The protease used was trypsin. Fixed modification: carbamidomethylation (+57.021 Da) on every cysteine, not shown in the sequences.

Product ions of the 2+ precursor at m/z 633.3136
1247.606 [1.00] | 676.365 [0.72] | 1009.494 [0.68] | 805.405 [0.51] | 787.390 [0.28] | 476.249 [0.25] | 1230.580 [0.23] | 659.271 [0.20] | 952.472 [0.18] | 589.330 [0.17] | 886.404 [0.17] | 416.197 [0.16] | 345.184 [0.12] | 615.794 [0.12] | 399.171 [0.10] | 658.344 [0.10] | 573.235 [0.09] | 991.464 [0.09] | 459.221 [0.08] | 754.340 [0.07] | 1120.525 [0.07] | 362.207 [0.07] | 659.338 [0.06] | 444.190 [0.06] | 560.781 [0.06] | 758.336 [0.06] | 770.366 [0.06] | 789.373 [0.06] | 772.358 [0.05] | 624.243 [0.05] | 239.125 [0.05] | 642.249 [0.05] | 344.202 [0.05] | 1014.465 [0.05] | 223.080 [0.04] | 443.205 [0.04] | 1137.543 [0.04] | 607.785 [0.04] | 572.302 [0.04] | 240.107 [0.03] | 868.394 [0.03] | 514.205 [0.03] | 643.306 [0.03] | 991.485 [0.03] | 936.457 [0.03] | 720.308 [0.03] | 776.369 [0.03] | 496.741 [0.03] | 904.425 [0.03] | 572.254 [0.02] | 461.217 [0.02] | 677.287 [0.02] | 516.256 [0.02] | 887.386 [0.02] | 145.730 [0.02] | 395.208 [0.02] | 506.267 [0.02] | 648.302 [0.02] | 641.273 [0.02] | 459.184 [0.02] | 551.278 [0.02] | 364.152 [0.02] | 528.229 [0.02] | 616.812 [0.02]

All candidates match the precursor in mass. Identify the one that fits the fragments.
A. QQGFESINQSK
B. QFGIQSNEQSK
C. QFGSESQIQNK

QQGFESINQSK (A). Number of matched b and y ions: 11 for A, 3 for B and 1 for C.

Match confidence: near certain
Labelled peaks:
m/z 362.207: y3
m/z 364.152: int. FES
m/z 443.205: b4-H2O
m/z 444.190: b4-NH3
m/z 459.221: y4-NH3
m/z 461.217: b4
m/z 476.249: y4
m/z 496.741: y9-NH3++
m/z 572.254: b5-H2O
m/z 572.302: y5-NH3
m/z 573.235: b5-NH3
m/z 589.330: y5
m/z 658.344: y6-H2O
m/z 659.271: b6-H2O
m/z 659.338: y6-NH3
m/z 676.365: y6
m/z 677.287: b6
m/z 772.358: b7-H2O
m/z 787.390: y7-H2O
m/z 805.405: y7
m/z 886.404: b8-H2O
m/z 887.386: b8-NH3
m/z 904.425: b8
m/z 952.472: y8
m/z 991.485: y9-H2O
m/z 1009.494: y9
m/z 1014.465: b9-H2O
m/z 1120.525: y10-NH3
m/z 1137.543: y10